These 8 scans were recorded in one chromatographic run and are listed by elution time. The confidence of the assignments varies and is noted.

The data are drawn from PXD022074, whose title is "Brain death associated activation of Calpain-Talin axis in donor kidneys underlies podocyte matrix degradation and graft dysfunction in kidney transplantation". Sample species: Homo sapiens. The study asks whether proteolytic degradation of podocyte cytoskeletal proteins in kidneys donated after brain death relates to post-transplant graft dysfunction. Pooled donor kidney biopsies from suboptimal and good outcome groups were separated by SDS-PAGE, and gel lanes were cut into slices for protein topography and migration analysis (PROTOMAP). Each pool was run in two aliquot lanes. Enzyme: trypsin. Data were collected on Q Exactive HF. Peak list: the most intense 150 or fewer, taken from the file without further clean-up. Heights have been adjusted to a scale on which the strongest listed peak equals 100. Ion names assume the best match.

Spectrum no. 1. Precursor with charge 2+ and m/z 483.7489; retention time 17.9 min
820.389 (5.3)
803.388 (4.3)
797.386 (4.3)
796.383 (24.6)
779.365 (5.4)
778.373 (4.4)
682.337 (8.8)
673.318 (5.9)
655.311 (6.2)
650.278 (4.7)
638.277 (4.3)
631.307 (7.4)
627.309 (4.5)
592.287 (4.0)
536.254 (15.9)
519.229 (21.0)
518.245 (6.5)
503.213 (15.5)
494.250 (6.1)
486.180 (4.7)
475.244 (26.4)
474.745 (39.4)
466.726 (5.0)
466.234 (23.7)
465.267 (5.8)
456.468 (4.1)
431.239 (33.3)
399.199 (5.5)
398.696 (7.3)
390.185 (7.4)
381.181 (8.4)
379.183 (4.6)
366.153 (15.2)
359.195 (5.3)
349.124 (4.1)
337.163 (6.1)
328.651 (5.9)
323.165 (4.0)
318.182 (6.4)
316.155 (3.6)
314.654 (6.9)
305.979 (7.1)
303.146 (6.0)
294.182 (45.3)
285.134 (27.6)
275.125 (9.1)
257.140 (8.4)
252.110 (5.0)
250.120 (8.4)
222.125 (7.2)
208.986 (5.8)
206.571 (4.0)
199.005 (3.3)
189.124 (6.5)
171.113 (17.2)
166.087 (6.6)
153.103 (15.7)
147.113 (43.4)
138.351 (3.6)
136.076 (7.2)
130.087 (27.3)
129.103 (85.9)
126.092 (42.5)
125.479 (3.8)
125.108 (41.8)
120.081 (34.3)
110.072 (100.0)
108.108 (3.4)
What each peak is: 110.072 [Imm-H], 120.081 [Imm-F], 129.103 [y1-H2O], 130.087 [y1-NH3], 147.113 [y1], 171.113 [b1], 252.110 [int. NH], 257.140 [int. HF-CO], 275.125 [int. HH], 285.134 [int. HF], 294.182 [y2], 328.651 [b5-NH3²⁺], 337.163 [b5²⁺], 366.153 [int. NNH], 390.185 [y6-NH3²⁺], 398.696 [y6²⁺], 399.199 [y6²⁺ iso1], 431.239 [y3], 474.745 [parent-H2O²⁺], 475.244 [parent-H2O²⁺ iso1], 503.213 [int. NNHH], 518.245 [b4-H2O], 519.229 [b4-NH3], 536.254 [b4], 655.311 [b5-H2O], 673.318 [b5], 682.337 [y5], 779.365 [y6-NH3], 796.383 [y6], 797.386 [y6 iso1], 820.389 [b6]
Peptide call: [+42.0106]-KNNHHFK 90%
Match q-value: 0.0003
Observed mass: 965.483 Da

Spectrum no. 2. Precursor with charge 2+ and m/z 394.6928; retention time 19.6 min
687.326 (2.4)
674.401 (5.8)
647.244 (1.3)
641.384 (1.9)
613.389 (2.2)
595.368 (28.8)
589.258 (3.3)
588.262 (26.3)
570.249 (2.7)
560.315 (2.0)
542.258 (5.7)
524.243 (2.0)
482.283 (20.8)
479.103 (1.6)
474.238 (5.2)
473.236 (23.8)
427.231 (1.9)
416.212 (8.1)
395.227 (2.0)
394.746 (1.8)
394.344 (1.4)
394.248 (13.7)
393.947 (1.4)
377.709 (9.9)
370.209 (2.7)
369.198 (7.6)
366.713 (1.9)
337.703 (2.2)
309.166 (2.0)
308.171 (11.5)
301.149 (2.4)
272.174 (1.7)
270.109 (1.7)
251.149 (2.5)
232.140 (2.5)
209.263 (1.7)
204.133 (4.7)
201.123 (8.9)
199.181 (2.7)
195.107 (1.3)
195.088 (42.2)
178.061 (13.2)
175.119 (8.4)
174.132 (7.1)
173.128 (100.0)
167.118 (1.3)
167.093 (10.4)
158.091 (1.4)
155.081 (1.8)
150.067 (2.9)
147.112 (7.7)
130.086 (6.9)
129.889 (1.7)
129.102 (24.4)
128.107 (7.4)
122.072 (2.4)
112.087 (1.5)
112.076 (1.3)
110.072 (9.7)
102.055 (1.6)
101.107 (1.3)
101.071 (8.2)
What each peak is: 101.107 [Imm-K], 129.102 [y1-H2O], 130.086 [y1-NH3], 147.112 [y1], 155.081 [int. GP], 173.128 [a2], 174.132 [a2 iso1], 201.123 [b2], 204.133 [y2], 270.109 [int. DGP], 301.149 [y3-H2O], 416.212 [y4], 473.236 [y5], 474.238 [y5 iso1], 570.249 [y6-H2O], 588.262 [y6], 687.326 [y7]
Peptide call: TVDGPS[+27.9949]GK 90%
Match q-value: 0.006
Observed mass: 787.371 Da

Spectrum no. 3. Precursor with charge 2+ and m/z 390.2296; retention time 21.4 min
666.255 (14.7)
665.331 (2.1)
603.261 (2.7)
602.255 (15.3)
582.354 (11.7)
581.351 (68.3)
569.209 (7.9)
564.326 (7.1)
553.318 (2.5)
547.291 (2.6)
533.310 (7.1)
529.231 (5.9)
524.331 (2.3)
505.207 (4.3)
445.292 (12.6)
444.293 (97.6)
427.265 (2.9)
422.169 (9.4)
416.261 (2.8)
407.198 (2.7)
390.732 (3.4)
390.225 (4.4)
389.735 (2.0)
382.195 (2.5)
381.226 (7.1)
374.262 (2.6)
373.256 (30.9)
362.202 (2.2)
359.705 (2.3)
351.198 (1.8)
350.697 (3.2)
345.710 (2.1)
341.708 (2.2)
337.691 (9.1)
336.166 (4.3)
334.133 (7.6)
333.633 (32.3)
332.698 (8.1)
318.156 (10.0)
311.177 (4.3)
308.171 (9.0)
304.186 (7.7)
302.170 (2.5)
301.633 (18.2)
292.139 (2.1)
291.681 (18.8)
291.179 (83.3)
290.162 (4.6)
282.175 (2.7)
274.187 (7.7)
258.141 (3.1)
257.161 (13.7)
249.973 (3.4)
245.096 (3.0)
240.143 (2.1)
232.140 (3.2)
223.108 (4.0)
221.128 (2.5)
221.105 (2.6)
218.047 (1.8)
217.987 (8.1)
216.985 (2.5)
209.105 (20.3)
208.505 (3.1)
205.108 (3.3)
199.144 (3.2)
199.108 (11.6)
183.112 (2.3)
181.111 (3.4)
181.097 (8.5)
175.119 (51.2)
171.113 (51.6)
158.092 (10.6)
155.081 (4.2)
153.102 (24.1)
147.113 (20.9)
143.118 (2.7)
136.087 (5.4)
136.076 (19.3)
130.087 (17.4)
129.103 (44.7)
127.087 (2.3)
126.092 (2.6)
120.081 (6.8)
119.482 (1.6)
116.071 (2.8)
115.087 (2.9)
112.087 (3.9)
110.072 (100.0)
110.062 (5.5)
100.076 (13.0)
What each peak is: 110.072 [Imm-H], 112.087 [Imm-R-NH3], 158.092 [y1-NH3], 171.113 [a2], 175.119 [y1], 181.097 [b2-H2O], 199.108 [b2], 199.144 [int. VV], 209.105 [int. HA], 257.161 [y2-NH3], 274.187 [y2], 291.179 [y5²⁺], 291.681 [y5²⁺ iso1], 308.171 [a3], 318.156 [b3-H2O], 332.698 [y6-H2O²⁺], 336.166 [b3], 373.256 [y3], 374.262 [y3 iso1], 381.226 [parent-H2O²⁺], 427.265 [y4-NH3], 444.293 [y4], 564.326 [y5-NH3], 581.351 [y5], 582.354 [y5 iso1]
Peptide call: [+26.0157]-ATHAVVR 85%; something else 15%
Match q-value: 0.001
Observed mass: 778.445 Da

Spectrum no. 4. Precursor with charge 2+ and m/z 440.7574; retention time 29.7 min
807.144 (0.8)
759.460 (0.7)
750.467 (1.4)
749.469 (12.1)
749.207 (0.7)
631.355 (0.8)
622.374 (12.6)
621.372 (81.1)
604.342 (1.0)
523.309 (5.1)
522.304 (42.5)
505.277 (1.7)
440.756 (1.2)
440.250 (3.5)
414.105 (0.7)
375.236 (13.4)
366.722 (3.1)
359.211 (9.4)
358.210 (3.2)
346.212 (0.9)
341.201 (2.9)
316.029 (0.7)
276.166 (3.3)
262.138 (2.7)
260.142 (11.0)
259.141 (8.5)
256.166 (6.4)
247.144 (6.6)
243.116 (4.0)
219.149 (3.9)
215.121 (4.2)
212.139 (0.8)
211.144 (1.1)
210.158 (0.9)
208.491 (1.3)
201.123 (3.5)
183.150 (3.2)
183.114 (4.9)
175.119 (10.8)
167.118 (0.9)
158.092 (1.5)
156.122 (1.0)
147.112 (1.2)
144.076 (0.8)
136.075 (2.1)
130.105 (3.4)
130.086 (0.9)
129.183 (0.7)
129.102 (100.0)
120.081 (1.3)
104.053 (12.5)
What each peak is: 104.053 [Imm-M], 120.081 [Imm-F], 158.092 [y1-NH3], 175.119 [y1], 183.114 [int. VT-H2O], 201.123 [int. VT], 219.149 [int. VF-CO], 243.116 [b2-NH3], 247.144 [int. VF], 259.141 [y2-NH3], 260.142 [b2], 276.166 [y2], 341.201 [b3-H2O], 346.212 [int. VFV], 358.210 [y3-NH3], 359.211 [b3], 366.722 [y6-NH3²⁺], 375.236 [y3], 440.756 [parent²⁺], 505.277 [y4-NH3], 522.304 [y4], 523.309 [y4 iso1], 604.342 [y5-NH3], 621.372 [y5], 622.374 [y5 iso1], 749.469 [y6], 750.467 [y6 iso1]
Peptide call: MKVFVTR 99%
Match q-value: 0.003
Observed mass: 879.500 Da
Cleavage: one end was not made by the enzyme

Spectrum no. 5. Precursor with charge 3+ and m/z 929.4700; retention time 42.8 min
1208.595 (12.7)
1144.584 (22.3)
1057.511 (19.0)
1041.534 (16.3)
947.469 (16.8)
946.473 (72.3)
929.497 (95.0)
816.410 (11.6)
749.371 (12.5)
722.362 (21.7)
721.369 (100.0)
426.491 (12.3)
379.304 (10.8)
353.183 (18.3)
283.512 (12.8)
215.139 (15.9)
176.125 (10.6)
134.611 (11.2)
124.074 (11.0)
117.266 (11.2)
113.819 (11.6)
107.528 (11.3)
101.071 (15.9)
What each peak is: 101.071 [Imm-Q], 215.139 [a2], 353.183 [b3-H2O], 721.369 [y6], 946.473 [y8], 947.469 [y8 iso1], 1057.511 [y9-NH3], 1144.584 [y20²⁺], 1208.595 [y21²⁺]
Peptide call: ELQQAQTTRPESTQ[+0.9840]IQPQPGFC[+57.0215]IK 25%; ELQQAQTTRPESTQIQPQPGFC[+57.0215]IK at M+1 20%; ELQQAQTTRPESTQIQ[+0.9840]PQPGFC[+57.0215]IK 10%; something else 45%
Observed mass: 2785.388 Da

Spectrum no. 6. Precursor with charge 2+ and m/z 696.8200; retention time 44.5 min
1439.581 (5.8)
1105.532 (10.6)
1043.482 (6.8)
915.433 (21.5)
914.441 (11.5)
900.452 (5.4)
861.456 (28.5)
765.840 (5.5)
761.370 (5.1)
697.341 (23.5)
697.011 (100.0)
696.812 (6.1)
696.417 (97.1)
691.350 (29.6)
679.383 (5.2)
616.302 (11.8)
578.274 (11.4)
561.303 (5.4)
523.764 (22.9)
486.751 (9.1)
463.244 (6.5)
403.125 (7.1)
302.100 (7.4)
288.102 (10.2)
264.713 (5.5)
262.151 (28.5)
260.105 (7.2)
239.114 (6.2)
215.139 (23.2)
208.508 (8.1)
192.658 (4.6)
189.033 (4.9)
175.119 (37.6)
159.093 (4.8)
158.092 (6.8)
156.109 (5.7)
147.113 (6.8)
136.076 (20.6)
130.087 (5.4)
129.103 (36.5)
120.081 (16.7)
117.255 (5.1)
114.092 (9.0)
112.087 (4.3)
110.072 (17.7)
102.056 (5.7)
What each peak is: 102.056 [Imm-E], 112.087 [Imm-R-NH3], 158.092 [y1-NH3], 175.119 [y1], 189.033 [b1], 260.105 [a2], 288.102 [b2], 302.100 [int. DEG], 403.125 [b3], 463.244 [y3], 486.751 [y8-H2O²⁺], 578.274 [y4], 691.350 [y5], 696.812 [parent²⁺], 861.456 [y7], 1105.532 [y9]
Peptide call: [+27.9949]-C[+57.0215]VDEGLLDC[+57.0215]KR 90%
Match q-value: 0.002
Observed mass: 1391.625 Da

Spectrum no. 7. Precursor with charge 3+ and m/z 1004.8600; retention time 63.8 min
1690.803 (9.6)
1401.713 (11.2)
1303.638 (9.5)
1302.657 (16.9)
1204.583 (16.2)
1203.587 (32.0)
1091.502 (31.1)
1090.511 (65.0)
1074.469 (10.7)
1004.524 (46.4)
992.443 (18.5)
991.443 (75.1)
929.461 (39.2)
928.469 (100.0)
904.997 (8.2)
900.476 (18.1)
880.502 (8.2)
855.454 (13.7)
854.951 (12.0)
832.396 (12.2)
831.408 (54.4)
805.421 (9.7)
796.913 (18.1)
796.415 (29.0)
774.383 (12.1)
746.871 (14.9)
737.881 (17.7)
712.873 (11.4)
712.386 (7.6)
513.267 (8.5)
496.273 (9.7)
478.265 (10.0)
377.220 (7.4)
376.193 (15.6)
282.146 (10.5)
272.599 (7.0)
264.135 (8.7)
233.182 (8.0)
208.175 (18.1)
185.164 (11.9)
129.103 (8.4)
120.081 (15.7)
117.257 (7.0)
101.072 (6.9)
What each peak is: 101.072 [Imm-Q], 264.135 [int. PPS-H2O], 282.146 [int. PPS], 376.193 [y3], 496.273 [int. PPSLT], 513.267 [b9²⁺], 712.386 [b13²⁺], 746.871 [b14-H2O²⁺], 774.383 [y7], 796.415 [b15-H2O²⁺], 796.913 [b15-H2O²⁺ iso1], 805.421 [b15²⁺], 831.408 [y8], 854.951 [b16²⁺], 855.454 [b16²⁺ iso1], 900.476 [a8], 928.469 [b8], 991.443 [y9], 992.443 [y9 iso1], 1090.511 [y10], 1203.587 [y11], 1204.583 [y11 iso1], 1302.657 [y12], 1401.713 [y13]
Peptide call: RLQAEGC[+57.0215]LPPSLTSVVVIVC[+57.0215]GGNNINSR at M+2 90%
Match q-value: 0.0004
Observed mass: 3011.558 Da (M+2 peak)

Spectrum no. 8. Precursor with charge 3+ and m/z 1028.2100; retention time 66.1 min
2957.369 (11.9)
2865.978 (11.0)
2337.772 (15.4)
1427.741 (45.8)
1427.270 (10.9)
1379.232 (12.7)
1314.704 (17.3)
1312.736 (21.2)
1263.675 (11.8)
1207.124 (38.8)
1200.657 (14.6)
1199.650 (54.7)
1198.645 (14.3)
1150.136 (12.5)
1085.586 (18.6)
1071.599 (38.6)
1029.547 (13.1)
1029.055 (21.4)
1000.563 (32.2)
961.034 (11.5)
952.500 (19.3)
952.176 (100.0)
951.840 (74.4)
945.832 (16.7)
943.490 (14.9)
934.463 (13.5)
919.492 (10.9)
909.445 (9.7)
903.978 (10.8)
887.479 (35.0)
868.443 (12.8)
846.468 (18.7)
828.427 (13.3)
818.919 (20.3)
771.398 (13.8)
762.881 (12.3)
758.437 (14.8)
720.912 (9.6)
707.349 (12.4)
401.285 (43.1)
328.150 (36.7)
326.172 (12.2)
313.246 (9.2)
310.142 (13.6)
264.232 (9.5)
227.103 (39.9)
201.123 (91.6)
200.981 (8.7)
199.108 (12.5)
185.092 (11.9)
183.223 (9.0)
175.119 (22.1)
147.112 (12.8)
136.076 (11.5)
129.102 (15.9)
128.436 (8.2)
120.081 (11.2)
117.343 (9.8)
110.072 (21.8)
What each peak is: 110.072 [Imm-H], 175.119 [y1], 199.108 [int. PE-CO], 201.123 [a2], 227.103 [int. PE], 326.172 [b3], 328.150 [int. PET], 401.285 [y3], 720.912 [y12²⁺], 758.437 [y6], 846.468 [y14²⁺], 887.479 [y7], 903.978 [y15²⁺], 919.492 [y23³⁺], 951.840 [y24³⁺], 952.176 [y24³⁺ iso1], 1000.563 [y8], 1071.599 [y9], 1085.586 [y18²⁺], 1150.136 [y19²⁺], 1198.645 [y20-NH3²⁺], 1199.650 [y10], 1200.657 [y10 iso1], 1207.124 [y20²⁺], 1263.675 [y21²⁺], 1312.736 [y11], 1427.270 [y24²⁺]
Peptide call: DLPETLNELHLDHNKIQAIELEDLLR at M+1 20%; DLPETLN[+0.9840]ELHLDHNKIQAIELEDLLR 15%; something else 65%
A deamidated peptide is hard to tell from a heavier isotope of the unmodified one.
Observed mass: 3081.608 Da (M+1 peak)